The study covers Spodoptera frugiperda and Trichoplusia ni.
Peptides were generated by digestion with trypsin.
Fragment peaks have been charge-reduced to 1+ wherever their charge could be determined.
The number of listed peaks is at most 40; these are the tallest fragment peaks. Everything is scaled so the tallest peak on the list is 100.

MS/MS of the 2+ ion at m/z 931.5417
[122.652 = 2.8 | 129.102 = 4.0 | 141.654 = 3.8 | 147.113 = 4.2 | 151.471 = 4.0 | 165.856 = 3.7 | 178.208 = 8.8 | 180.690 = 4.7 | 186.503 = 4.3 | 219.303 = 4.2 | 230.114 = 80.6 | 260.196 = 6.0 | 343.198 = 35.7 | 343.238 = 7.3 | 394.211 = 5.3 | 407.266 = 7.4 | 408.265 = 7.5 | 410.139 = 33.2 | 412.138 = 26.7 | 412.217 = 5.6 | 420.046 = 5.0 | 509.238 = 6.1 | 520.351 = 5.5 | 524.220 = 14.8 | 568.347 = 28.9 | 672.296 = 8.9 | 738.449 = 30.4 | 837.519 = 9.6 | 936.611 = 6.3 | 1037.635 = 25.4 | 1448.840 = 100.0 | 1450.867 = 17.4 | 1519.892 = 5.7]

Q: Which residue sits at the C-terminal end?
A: That is lysine (K).

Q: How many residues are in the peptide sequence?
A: The peptide has 19 residues.

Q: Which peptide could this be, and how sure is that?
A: TQIAPNSITVVGIGPAPVK (firm)

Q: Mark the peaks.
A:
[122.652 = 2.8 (n/a) | 129.102 = 4.0 (y1-H2O) | 141.654 = 3.8 (n/a) | 147.113 = 4.2 (y1) | 151.471 = 4.0 (n/a) | 165.856 = 3.7 (n/a) | 178.208 = 8.8 (n/a) | 180.690 = 4.7 (n/a) | 186.503 = 4.3 (n/a) | 219.303 = 4.2 (n/a) | 230.114 = 80.6 (b2) | 260.196 = 6.0 (n/a) | 343.198 = 35.7 (b3) | 343.238 = 7.3 (y3) | 394.211 = 5.3 (n/a) | 407.266 = 7.4 (n/a) | 408.265 = 7.5 (n/a) | 410.139 = 33.2 (n/a) | 412.138 = 26.7 (n/a) | 412.217 = 5.6 (PNSI internal) | 420.046 = 5.0 (n/a) | 509.238 = 6.1 (n/a) | 520.351 = 5.5 (n/a) | 524.220 = 14.8 (n/a) | 568.347 = 28.9 (y6) | 672.296 = 8.9 (n/a) | 738.449 = 30.4 (y8) | 837.519 = 9.6 (y9) | 936.611 = 6.3 (n/a) | 1037.635 = 25.4 (y11) | 1448.840 = 100.0 (y15) | 1450.867 = 17.4 (n/a) | 1519.892 = 5.7 (y16)]

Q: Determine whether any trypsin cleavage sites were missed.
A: No missed sites.

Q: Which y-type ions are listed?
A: y1, y3, y6, y8, y9, y11, y15 and y16.